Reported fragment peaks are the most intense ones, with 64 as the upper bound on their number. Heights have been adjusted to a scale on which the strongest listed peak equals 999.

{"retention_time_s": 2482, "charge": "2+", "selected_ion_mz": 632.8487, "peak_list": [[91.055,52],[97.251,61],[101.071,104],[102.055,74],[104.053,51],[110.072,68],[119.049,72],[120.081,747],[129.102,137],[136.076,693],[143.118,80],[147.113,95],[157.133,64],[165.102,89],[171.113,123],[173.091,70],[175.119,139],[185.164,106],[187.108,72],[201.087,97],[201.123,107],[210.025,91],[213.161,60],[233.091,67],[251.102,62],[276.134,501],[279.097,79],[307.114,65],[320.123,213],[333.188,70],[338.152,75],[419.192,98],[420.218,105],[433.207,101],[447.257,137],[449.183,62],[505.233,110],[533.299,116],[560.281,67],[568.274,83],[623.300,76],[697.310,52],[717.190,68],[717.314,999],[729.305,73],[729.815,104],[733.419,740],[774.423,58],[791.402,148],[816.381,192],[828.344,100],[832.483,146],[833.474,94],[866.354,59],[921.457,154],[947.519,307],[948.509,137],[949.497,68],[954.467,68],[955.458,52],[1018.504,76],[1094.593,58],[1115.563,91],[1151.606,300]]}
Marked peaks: [(175.119, "y1 +R"), (333.188, "y3 +GT"), (420.218, "y4 +S"), (533.299, "y5 +L"), (733.419, "y7 +VT"), (832.483, "y8 +V"), (947.519, "y9 +D"), (1094.593, "y10 +F"), (1151.606, "y11 +G"), (171.113, "b2 +IG"), (433.207, "b4 +FD"), (143.118, "a2"), (320.123, "internal GFD"), (419.192, "internal GFDV"), (120.081, "F immonium")]
Proposed peptide: IGFDVVTLSGTR
P(correct): 0.99
Calculated mass: 1263.6823 Da
Neutral mass: 1263.683 Da
Order taken from the database: V6-T7, G10-T11

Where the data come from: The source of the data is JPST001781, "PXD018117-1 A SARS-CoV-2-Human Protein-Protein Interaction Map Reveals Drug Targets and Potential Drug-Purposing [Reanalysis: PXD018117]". The proteins had been digested by trypsin. Measured on Q Exactive Plus.